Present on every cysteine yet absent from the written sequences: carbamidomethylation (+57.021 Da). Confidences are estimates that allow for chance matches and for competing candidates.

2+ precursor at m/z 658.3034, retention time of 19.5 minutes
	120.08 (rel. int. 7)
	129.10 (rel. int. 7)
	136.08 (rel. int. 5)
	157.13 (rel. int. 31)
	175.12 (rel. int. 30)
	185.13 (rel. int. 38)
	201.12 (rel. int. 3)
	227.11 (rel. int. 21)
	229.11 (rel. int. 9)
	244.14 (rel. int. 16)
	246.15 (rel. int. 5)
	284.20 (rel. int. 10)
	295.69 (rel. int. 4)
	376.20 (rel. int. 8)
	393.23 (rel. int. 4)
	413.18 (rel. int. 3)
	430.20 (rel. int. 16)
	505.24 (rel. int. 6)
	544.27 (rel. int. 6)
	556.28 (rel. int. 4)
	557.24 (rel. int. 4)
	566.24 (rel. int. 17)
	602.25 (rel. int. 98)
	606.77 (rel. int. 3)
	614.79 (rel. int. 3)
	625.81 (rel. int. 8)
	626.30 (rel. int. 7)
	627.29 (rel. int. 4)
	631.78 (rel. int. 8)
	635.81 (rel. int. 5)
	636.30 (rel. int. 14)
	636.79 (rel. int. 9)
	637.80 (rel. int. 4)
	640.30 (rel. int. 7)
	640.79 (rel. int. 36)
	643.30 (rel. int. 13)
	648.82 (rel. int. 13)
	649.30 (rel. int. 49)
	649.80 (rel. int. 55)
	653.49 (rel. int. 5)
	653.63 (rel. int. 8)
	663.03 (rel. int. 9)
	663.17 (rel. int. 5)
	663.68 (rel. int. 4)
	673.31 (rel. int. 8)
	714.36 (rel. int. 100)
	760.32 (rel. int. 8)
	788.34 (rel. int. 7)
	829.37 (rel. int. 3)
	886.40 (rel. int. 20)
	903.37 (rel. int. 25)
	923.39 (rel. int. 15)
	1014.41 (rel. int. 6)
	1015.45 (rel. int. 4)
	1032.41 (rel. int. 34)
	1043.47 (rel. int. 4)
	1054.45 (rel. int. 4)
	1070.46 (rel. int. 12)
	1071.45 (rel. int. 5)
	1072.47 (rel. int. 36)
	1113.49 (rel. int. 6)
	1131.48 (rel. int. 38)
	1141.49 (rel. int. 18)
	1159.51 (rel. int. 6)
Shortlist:
1. SRGEGDGTYFAR, 99%
Modified residues: none | Elemental formula: C55H82N18O20 | Backbone bonds with an ion: 9 of 11 | Precursor neutral mass: 1314.592 Da
Matched peaks:
m/z 120.08: Imm-F
m/z 136.08: Imm-Y
m/z 175.12: y(1)
m/z 227.11: b(2)-NH3
m/z 244.14: b(2)
m/z 246.15: y(2)
m/z 376.20: y(3)-NH3
m/z 393.23: y(3)
m/z 413.18: b(4)-NH3
m/z 430.20: b(4)
m/z 556.28: y(4)
m/z 602.25: b(6)
m/z 614.79: y(11)++
m/z 640.30: y(5)-NH3
m/z 649.30: prec-H2O++
m/z 649.80: prec-NH3++
m/z 714.36: y(6)
m/z 760.32: b(8)
m/z 886.40: y(8)
m/z 923.39: b(9)
m/z 1015.45: y(9)
m/z 1054.45: y(10)-H2O
m/z 1070.46: b(10)
m/z 1072.47: y(10)
m/z 1113.49: a(11)
m/z 1141.49: b(11)

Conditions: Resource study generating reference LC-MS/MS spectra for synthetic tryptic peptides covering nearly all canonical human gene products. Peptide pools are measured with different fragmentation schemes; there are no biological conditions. Note that fragmentation was by HCD. The peptides are synthetic standards.